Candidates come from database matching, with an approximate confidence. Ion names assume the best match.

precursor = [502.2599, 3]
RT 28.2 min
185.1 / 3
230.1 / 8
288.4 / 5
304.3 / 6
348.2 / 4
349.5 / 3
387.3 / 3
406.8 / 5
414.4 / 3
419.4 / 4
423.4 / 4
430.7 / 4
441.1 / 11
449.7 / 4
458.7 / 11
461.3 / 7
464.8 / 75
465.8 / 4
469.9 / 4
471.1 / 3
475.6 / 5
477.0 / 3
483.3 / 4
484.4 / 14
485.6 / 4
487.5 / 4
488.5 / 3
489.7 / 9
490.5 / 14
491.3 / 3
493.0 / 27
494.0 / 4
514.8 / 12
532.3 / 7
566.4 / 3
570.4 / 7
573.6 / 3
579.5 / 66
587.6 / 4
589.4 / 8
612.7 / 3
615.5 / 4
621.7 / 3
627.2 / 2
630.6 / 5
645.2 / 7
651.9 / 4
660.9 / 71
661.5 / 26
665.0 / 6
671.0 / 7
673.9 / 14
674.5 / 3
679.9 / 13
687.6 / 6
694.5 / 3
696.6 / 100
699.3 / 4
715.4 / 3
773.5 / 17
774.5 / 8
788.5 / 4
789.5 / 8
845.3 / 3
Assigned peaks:
- 461.3: y4+
- 589.4: y5+ +Q
- 789.5: y7+ +EA
- 673.9: y13++
- 532.3: b6+
- 458.7: b10++
- 679.9: b14++
Candidate: SASSAQIAEAQSQVK
Conf.: very high, 99%
Chemical formula: C61H105N19O25 | Calculated mass: 1503.7529 Da | Cleavages seen: 6 of 14 | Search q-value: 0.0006 | Measured neutral mass: 1503.758 Da

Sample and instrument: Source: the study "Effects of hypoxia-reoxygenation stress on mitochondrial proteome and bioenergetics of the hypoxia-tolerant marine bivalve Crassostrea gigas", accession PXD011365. The sample was sourced from Magallana gigas. Sample conditions: material: gill mitochondria. The peptides come from proteins digested with trypsin. These are CID spectra. Low-resolution MS/MS; allow 0.5 m/z on fragment masses.